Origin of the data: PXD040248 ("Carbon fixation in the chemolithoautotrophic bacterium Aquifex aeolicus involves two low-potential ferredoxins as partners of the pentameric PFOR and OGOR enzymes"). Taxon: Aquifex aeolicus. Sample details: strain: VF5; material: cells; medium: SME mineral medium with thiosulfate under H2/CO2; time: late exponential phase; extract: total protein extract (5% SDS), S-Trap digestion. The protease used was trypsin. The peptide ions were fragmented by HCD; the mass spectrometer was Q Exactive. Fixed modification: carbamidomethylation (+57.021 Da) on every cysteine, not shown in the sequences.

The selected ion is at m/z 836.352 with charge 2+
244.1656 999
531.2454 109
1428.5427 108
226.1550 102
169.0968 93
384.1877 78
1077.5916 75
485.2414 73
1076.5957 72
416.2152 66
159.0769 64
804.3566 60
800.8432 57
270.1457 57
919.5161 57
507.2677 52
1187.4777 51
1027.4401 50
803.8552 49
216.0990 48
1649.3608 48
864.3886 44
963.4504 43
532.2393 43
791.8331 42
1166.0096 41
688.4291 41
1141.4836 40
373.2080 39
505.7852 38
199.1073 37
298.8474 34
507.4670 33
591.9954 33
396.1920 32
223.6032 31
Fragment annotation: {"244.17": "y2+", "416.22": "y4+", "531.25": "y5+", "864.39": "y8+", "1027.44": "y9+", "1187.48": "y10+", "800.84": "y14++", "169.10": "b2+", "270.15": "b3+", "384.19": "b4+", "485.24": "b5+", "1141.48": "b10+", "1428.54": "b13+", "226.16": "y2-H2O+", "963.45": "y9-CH4SO+", "791.83": "y14-H2O++", "804.36": "prec-CH4SO++", "199.11": "int. PT", "216.10": "int. TN"}
Top hit: APTNTCYSM[+15.9949]VN[+0.9840]GDPK 99%
Mods: oxidation on M9 and deamidation on N11; Theoretical neutral mass: 1670.6916 Da; Bonds covered: 10 of 14; From protein: Flavocytochrome C sulfide dehydrogenase (dhsU, O66598)